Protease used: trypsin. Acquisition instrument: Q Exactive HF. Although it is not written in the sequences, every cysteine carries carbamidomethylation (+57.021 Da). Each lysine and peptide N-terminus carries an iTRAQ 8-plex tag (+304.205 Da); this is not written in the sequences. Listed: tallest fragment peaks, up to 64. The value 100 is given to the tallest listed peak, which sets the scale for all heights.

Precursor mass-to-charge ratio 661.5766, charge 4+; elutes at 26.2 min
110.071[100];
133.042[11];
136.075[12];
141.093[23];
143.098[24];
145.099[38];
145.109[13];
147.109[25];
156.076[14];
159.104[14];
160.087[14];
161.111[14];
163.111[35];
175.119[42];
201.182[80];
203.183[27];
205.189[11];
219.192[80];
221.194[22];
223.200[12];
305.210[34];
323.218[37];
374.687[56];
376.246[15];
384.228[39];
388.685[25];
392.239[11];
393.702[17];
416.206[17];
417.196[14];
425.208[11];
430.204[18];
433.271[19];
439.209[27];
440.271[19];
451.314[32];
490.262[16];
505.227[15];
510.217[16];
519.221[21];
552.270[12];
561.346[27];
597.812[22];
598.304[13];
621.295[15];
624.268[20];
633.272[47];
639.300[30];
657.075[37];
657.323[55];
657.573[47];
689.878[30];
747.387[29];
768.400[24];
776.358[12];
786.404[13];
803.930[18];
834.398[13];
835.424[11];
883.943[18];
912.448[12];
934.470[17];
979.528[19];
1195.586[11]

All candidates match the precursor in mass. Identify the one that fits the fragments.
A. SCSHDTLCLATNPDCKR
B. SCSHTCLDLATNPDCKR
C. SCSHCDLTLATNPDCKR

Candidate B, SCSHTCLDLATNPDCKR.

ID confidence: 0.99
Fragment annotation: immonium H at 110.071, immonium C(cam) at 133.042, y1+ at 175.119, intact tag at 305.210, y3++ at 384.228, b4++ at 388.685, b1+ at 392.239, b5-H2O++ at 430.204, b5++ at 439.209, y5++ at 490.262, b6-H2O++ at 510.217, b6++ at 519.221, b2+ at 552.270, y7++ at 597.812, b3-H2O+ at 621.295, b8-H2O++ at 624.268, b8++ at 633.272, b3+ at 639.300, p-H2O++++ at 657.075, p-NH3++++ at 657.323, p-NH3++++ 13C at 657.573, y9++ at 689.878, y10++ at 747.387, b4+ at 776.358, y11++ at 803.930, y12++ at 883.943, y13++ at 934.470, y5+ at 979.528